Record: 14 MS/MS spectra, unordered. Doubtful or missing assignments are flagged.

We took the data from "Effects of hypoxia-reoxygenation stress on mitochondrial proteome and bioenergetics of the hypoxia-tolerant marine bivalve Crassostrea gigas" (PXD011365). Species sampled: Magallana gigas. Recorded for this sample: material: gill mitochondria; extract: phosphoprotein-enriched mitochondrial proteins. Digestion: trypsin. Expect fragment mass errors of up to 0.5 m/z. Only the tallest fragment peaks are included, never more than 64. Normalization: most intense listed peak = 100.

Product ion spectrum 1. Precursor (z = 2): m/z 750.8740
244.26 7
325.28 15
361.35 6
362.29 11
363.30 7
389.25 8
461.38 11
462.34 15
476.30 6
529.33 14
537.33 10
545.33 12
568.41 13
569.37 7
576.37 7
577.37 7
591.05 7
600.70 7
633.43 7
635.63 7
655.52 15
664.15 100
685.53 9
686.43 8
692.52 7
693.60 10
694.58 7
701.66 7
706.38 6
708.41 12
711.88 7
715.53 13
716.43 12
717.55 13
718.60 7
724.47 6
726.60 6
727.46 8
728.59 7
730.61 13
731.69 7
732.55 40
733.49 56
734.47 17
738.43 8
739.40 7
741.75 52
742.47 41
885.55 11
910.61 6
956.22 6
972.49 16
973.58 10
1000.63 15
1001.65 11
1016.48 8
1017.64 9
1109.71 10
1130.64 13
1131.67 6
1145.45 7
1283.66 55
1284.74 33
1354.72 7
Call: SSPVNMEARPVDAK
Chance of being right: 90%
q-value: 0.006
Fragment assignments:
ion	m/z
y12^2	664.15
b12	1283.66
precursor-H2O^2	741.75
b12 isotope	1284.74
b9	972.49
y5	529.33
y10	1130.64
y8	885.55
b9 isotope	973.58
y6	685.53
y9	1016.48
y7-H2O	738.43
a3	244.26
b13	1354.72
y10 isotope	1131.67

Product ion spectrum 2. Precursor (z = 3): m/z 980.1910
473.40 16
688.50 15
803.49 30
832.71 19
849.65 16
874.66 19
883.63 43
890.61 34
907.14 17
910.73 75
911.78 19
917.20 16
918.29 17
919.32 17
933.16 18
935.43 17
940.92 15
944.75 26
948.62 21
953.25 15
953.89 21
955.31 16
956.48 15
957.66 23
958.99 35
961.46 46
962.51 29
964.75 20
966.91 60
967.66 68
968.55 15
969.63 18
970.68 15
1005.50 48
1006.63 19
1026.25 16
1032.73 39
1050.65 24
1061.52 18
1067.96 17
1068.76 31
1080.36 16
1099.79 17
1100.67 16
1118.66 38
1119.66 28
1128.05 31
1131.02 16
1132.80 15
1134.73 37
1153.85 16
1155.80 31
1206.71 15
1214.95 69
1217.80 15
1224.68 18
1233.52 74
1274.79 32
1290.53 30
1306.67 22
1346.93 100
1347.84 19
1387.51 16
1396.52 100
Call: none found

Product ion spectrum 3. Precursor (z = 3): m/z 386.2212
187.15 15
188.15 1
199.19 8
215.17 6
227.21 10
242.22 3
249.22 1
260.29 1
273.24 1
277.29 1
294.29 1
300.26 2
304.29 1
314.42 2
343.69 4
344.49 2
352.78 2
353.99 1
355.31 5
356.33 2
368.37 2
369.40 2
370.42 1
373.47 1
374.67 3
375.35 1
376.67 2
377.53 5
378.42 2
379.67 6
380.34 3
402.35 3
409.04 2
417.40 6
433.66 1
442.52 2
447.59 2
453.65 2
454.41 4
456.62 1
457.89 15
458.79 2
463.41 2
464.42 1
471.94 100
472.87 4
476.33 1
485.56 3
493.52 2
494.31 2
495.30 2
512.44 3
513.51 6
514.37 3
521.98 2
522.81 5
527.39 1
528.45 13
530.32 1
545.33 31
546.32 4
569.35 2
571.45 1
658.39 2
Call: TIGHAFQGVVK
Chance of being right: 35%
Next best: something else (prob. 65%)
Fragment assignments:
ion	m/z
y9^2	471.94
a2	187.15
y10^2	528.45
b2	215.17
y4	402.35

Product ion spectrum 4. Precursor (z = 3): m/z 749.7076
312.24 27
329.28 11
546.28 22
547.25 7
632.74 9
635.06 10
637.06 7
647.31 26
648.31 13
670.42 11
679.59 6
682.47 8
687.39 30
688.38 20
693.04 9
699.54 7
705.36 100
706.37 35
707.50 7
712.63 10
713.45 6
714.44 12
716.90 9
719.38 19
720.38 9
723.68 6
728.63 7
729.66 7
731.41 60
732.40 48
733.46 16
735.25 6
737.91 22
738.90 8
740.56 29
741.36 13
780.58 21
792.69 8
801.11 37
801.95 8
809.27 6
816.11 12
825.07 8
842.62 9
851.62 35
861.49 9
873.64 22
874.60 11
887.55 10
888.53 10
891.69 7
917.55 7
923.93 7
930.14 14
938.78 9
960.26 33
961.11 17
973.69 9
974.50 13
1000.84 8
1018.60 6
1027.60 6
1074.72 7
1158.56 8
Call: no confident match

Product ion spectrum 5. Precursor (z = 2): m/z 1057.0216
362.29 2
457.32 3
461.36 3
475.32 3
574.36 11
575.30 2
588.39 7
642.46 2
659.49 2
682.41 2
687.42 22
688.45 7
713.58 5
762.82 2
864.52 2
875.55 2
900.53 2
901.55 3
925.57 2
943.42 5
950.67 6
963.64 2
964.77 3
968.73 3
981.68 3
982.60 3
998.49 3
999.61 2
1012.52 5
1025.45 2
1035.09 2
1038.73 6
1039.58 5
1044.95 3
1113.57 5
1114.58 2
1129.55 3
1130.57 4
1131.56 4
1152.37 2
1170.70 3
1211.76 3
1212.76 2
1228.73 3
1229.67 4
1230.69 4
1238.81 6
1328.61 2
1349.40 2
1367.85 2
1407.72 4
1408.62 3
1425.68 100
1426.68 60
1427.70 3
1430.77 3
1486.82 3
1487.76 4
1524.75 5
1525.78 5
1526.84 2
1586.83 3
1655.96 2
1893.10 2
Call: no reliable match

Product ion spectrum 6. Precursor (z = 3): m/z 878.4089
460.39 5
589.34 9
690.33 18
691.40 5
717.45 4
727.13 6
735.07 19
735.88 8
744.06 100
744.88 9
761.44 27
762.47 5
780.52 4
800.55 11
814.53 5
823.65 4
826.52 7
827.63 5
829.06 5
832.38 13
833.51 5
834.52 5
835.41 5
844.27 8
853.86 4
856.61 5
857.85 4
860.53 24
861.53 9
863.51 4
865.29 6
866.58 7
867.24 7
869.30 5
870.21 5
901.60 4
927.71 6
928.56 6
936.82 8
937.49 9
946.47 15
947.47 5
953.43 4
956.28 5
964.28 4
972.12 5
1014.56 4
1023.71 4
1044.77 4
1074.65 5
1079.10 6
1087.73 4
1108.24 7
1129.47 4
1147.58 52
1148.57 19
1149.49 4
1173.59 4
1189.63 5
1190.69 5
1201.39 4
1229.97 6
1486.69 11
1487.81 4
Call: not identified

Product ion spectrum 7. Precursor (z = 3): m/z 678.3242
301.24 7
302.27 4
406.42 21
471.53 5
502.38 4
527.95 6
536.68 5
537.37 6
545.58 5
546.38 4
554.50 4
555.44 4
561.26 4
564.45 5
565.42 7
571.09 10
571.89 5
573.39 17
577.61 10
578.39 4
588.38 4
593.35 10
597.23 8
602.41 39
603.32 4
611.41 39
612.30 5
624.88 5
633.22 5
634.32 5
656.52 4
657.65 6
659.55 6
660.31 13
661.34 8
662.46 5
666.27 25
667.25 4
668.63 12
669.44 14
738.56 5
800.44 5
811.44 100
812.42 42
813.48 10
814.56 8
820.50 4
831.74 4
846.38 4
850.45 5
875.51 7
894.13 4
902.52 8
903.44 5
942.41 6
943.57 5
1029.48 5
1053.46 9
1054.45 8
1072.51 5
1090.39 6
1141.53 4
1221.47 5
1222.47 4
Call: unidentified

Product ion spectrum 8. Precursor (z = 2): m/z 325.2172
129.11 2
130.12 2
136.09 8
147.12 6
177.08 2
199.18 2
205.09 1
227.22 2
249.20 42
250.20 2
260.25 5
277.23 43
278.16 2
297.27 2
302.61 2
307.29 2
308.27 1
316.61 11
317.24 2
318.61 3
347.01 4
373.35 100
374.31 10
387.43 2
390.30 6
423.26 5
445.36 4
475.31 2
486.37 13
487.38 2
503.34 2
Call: unknown

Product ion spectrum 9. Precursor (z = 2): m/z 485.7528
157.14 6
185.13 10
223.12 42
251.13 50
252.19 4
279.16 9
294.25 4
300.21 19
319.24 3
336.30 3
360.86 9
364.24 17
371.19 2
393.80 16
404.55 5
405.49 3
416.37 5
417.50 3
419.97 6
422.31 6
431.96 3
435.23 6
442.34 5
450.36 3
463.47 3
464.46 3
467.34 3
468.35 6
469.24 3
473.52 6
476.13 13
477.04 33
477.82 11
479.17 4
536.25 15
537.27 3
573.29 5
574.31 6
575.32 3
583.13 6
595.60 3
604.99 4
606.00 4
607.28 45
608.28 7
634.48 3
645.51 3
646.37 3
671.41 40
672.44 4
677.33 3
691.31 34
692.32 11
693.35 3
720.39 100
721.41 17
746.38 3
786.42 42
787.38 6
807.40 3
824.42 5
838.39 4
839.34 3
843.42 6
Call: unidentified

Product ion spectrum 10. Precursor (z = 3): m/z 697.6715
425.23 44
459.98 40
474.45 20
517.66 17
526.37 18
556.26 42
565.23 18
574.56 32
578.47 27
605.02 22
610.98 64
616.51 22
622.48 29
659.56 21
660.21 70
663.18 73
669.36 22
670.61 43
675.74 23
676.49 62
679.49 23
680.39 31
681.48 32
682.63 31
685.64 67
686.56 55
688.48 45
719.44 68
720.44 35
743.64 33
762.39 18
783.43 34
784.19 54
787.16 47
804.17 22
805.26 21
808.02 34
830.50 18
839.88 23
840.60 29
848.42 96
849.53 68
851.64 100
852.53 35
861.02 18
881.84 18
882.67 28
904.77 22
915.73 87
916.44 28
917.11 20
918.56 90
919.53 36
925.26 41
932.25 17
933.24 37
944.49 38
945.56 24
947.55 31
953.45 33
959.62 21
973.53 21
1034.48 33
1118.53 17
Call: unknown

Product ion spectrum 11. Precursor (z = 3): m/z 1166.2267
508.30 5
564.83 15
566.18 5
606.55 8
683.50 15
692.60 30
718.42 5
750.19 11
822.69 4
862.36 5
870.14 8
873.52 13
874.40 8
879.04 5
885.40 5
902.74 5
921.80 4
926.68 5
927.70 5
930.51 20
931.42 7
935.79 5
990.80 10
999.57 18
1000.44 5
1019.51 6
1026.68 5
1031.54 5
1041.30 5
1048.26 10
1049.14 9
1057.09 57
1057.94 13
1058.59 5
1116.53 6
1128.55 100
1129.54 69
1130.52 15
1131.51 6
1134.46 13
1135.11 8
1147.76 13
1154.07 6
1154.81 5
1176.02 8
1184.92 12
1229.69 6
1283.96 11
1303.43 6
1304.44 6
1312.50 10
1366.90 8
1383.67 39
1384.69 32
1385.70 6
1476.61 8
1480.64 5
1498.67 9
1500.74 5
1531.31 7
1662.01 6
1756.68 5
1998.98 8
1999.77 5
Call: unidentified

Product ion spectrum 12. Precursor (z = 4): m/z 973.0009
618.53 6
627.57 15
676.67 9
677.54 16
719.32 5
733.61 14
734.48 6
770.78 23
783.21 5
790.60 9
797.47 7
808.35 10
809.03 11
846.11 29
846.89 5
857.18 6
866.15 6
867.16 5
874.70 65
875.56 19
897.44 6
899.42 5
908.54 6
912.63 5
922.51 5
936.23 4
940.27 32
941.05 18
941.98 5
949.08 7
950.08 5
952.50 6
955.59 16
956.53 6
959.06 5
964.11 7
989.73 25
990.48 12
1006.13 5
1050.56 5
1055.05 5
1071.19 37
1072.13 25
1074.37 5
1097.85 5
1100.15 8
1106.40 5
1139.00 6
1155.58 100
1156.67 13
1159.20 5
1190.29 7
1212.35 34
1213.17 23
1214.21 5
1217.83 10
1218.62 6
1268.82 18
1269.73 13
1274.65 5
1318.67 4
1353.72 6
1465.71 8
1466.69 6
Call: unidentified

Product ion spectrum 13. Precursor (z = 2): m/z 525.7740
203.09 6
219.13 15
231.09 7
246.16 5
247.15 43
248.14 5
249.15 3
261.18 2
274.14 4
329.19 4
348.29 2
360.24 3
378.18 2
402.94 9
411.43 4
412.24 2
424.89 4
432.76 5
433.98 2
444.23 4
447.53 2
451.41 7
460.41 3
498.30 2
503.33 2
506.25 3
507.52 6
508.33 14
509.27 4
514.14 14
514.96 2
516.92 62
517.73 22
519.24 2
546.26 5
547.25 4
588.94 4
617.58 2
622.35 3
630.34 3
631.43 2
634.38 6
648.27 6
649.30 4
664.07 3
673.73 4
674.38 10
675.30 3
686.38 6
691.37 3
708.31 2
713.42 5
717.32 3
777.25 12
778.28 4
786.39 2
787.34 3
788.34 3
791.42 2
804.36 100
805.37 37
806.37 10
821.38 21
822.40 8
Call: no confident match

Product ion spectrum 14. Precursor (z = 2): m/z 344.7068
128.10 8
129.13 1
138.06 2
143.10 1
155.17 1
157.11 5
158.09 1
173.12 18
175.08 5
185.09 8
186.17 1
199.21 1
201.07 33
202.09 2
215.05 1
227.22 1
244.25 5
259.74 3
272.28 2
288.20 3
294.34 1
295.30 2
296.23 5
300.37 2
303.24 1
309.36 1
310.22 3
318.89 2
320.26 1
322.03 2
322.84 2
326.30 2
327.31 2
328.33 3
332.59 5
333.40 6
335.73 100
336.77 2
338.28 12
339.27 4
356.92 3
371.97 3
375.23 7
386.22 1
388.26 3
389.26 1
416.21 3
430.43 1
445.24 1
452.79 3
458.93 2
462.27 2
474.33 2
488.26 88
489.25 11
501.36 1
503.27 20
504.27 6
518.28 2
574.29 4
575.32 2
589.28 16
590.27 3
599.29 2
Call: not identified